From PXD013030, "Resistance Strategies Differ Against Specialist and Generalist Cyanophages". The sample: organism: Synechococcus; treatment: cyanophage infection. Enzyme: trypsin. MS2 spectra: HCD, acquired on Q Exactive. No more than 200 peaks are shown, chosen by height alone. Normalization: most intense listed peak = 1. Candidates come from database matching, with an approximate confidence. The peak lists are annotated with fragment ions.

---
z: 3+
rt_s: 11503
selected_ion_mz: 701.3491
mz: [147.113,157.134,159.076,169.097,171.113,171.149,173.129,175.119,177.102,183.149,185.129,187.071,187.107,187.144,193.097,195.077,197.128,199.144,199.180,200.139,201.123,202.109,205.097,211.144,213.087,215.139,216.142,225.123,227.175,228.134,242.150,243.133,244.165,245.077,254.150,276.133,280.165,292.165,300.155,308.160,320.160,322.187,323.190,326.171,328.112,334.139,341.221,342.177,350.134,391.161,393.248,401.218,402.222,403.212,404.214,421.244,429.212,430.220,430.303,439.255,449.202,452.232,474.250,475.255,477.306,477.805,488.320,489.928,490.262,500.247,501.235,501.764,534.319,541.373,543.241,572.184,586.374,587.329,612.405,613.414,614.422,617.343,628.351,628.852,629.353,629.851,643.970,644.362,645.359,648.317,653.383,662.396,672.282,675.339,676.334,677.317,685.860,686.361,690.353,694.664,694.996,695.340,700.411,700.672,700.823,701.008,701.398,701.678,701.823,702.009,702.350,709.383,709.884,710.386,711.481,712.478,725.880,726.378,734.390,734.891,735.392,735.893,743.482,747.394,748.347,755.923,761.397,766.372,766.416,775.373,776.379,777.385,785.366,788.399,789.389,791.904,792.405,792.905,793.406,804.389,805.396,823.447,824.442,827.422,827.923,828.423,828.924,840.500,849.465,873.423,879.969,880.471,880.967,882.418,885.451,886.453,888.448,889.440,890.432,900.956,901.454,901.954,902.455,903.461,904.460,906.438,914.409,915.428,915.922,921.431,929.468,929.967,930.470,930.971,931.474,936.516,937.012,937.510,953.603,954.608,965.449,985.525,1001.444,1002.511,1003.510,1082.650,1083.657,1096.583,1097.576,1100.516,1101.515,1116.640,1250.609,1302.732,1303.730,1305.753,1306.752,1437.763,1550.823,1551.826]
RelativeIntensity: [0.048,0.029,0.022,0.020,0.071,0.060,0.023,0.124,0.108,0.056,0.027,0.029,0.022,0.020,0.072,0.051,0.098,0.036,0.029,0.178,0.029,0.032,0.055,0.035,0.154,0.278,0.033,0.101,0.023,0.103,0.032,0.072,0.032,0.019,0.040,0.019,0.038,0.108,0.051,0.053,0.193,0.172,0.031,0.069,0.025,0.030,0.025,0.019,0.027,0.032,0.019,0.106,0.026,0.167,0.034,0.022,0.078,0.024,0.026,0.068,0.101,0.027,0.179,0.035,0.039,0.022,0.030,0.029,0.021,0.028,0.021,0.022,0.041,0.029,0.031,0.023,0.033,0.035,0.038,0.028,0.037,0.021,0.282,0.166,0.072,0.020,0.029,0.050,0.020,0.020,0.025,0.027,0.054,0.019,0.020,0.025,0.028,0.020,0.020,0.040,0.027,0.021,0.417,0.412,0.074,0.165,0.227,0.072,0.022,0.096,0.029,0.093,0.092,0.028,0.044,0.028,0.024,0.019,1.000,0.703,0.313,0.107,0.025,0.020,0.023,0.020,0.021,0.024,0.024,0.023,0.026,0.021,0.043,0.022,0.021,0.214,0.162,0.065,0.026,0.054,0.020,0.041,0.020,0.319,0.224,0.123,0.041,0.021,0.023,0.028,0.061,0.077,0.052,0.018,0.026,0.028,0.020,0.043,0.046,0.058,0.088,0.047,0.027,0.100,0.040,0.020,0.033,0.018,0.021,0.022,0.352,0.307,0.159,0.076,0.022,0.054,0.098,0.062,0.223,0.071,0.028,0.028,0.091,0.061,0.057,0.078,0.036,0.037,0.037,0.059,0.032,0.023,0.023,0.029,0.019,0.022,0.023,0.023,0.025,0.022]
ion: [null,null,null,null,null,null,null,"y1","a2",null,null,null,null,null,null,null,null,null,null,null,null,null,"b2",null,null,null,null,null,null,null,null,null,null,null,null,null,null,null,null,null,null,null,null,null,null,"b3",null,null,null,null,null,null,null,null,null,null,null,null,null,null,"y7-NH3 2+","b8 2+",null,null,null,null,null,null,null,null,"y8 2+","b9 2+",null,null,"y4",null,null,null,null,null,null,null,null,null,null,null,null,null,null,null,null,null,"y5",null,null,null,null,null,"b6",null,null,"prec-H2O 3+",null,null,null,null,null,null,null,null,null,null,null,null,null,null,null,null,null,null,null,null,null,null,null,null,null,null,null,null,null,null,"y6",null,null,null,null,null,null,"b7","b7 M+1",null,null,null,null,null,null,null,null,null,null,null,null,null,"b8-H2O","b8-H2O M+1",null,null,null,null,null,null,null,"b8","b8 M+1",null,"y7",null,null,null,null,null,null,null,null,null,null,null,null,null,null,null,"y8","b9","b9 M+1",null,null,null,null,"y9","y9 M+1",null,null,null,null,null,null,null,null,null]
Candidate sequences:
#1 FGEKDLNVVVSELEAC(cam)HR	strong, 90%
Mods: carbamidomethylation on C16
Chemical formula: C90H144N26O30S
Peptide ends: one end was not made by the enzyme